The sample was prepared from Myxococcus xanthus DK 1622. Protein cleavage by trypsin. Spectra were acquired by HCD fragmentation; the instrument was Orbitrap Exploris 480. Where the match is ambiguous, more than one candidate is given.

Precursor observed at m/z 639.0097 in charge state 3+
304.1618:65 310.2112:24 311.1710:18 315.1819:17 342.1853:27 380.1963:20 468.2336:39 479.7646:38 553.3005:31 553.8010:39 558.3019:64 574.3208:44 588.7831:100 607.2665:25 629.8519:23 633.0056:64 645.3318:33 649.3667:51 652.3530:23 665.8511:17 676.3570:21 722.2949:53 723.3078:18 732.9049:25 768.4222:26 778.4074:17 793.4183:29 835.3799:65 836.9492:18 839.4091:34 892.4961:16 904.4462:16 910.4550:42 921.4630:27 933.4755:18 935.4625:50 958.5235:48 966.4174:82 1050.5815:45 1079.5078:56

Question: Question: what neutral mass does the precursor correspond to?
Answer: Evaluating 3 × (m/z − 1.00728) gives 1914.007 Da.

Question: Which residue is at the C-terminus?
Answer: R, arginine.

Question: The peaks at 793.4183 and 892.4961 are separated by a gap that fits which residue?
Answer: The two peaks differ by 99.0778; this matches valine (V), residue mass 99.0684.

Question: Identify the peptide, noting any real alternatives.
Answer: ELHALTQVLAGHGANVER (high, 99%)

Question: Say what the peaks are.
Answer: 304.1618 -> y2; 633.0056 -> prec-H2O+++; 558.3019 -> y16+++; 910.4550 -> y9; 553.8010 -> y11-NH3++ M+1; 839.4091 -> y8; 645.3318 -> y6; 553.3005 -> y11-NH3++; 793.4183 -> b7; 768.4222 -> y15++; 732.9049 -> y14++; 676.3570 -> y13++; 380.1963 -> b3; 836.9492 -> y16++; 892.4961 -> b8
Likely co-fragmented peptide: VPLMIDSTDER (2+, m/z 638.32): 310.2112 -> b3; 607.2665 -> y5; 722.2949 -> y6; 835.3799 -> y7; 966.4174 -> y8; 1079.5078 -> y9